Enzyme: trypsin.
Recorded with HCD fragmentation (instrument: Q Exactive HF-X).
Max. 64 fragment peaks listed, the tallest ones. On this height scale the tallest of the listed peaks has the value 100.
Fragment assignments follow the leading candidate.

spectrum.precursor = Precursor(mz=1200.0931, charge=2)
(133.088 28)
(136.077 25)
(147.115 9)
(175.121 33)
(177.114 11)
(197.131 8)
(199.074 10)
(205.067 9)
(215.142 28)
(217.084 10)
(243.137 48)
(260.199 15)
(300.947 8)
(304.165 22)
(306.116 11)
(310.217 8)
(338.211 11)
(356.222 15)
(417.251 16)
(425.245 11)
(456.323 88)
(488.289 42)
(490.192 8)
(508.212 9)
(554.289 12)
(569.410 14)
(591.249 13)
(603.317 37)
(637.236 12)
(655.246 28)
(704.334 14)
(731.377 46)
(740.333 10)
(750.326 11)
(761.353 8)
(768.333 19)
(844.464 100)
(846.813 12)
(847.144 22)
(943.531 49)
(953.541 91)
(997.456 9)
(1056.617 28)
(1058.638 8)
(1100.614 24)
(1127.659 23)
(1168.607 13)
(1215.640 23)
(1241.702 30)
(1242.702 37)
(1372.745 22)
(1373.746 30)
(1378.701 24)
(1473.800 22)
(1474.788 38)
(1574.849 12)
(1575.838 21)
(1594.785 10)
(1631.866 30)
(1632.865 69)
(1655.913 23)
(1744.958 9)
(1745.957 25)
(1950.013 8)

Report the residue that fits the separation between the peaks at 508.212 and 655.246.
The difference is 147.034, which corresponds to methionine (M) with oxidation, residue mass 147.035.

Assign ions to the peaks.
y1 at 175.12 | y2 at 304.17 | y3 at 417.25 | y4 at 488.29 | y5 at 603.32 | y6 at 731.38 | y7 at 844.46 | y8 at 943.53 | y9 at 1056.62 | y10 at 1127.66 | y11 at 1241.70 | y12 at 1372.75 | y13 at 1473.80 | y14 at 1574.85 | y15 at 1631.87 | y16 at 1744.96 | b5 at 508.21 | b6 at 655.25 | b7 at 768.33 | b6-CH4SO at 591.25 | b6-H2O at 637.24 | b7-CH4SO at 704.33 | b7-H2O at 750.33 | b8-CH4SO at 761.35 | a7 at 740.33 | int(GM(ox)) at 205.07 | int(LE-CO) at 215.14 | int(LE) at 243.14 | int(TGM(ox)) at 306.12 | Y immonium at 136.08 | y11 M+1 at 1242.70 | y12 M+1 at 1373.75

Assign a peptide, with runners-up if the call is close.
{"ADYTGM(ox)LGTTMNALVLQDALER": "99%"}

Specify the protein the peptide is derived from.
Uridylate kinase (pyrH, A0ABS7V3X4, Leuconostoc gelidum), residues 73 to 94; the same sequence is also encoded elsewhere (other genes: 1).